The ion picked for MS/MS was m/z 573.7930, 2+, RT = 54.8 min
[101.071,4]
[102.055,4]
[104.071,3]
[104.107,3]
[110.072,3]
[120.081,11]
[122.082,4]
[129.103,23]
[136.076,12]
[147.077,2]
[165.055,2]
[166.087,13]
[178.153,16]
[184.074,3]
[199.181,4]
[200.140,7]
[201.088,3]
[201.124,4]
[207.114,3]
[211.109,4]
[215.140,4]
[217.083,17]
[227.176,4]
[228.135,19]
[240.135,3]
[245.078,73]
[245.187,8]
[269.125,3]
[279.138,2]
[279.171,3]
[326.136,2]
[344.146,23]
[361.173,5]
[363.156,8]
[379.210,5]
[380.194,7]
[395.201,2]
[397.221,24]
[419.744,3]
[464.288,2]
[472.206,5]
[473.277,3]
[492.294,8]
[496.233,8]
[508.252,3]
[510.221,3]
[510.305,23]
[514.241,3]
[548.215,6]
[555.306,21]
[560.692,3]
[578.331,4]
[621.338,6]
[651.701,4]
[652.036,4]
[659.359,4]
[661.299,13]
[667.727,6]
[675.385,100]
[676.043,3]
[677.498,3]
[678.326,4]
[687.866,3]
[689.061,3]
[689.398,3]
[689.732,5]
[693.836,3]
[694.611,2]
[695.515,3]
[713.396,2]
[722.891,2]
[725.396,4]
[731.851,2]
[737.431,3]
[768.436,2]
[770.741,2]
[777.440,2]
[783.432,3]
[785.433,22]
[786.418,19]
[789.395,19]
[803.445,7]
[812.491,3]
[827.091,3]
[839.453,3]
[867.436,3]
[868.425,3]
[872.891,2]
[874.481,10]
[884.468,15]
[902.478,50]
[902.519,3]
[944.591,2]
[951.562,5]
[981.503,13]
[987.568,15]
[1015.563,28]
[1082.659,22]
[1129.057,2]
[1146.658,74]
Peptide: DEVQPNGKIF - 99%
PTMs: none | Mass error: -0.2 ppm | Explained intensity: 37% | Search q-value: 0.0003 | Organism: Homo sapiens | Stretches of unproven order: D1-E2, G7-K8
Assigned peaks:
* 101.071 = immonium Q
* 102.055 = immonium E
* 120.081 = immonium F
* 166.087 = y1
* 217.083 = a2
* 245.078 = b2
* 269.125 = int PNG
* 279.171 = y2
* 326.136 = b3-H2O
* 344.146 = b3
* 397.221 = int PNGK
* 464.288 = y4
* 472.206 = b4
* 510.305 = int PNGKI
* 578.331 = y5
* 675.385 = y6
* 786.418 = y7-NH3
* 803.445 = y7
* 868.425 = b8
* 902.519 = y8
* 981.503 = b9

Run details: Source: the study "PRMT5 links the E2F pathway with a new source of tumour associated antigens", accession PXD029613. The biological material was derived from Homo sapiens. HLA class I complexes immunoprecipitated with W6/32 antibody, eluted with acetic acid, peptides separated on ProSwift RP-1S into two pooled fractions (even/odd), label-free, Orbitrap Fusion Lumos. Recorded for this sample: strain: HCT116; material: colon cancer cells. No protease step here; the peptides were measured undigested. Recorded on Orbitrap Fusion Lumos.